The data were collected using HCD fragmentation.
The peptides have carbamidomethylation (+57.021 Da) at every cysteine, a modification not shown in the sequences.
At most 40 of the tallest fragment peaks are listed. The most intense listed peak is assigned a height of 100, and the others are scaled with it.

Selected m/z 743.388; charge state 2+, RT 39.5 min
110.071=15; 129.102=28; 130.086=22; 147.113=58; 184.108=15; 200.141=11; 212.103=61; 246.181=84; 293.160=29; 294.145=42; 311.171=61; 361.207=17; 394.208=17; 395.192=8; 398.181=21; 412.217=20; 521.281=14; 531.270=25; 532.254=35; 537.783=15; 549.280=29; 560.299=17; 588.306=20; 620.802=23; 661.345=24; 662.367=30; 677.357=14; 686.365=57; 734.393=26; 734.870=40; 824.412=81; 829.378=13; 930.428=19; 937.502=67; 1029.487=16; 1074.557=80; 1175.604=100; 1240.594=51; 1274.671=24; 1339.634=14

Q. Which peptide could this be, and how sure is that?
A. NPVTHIYTAQDVK
Conf.: 99%
Other candidates: nothing close

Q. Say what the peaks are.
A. {"immonium H": 110.071, "y1-H2O": 129.102, "y1-NH3": 130.086, "y1": 147.113, "a2": 184.108, "b2": 212.103, "y2": 246.181, "b3-H2O": 293.160, "b3-NH3": 294.145, "b3": 311.171, "y3": 361.207, "b4-H2O": 394.208, "b4-NH3": 395.192, "b4": 412.217, "a5": 521.281, "b5-H2O": 531.270, "b5-NH3": 532.254, "y9++": 537.783, "b5": 549.280, "y5": 560.299, "y10++": 588.306, "b11++": 620.802, "y6": 661.345, "b6": 662.367, "y12-H2O++": 677.357, "y12++": 686.365, "parent-NH3++": 734.870, "y7": 824.412, "y8": 937.502, "y9": 1074.557, "y10": 1175.604, "b11": 1240.594, "y11": 1274.671}

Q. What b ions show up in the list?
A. b2, b3, b4, b5, b6 and b11.

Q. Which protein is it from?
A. Beta-hexosaminidase subunit alpha (HEXA, P06865), residues 228 to 240.

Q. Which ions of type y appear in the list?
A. y1, y2, y3, y5, y6, y7, y8, y9, y10, y11 and y12.

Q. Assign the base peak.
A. m/z 1175.604: y10, the last 10 residues (THIYTAQDVK), charge 1+.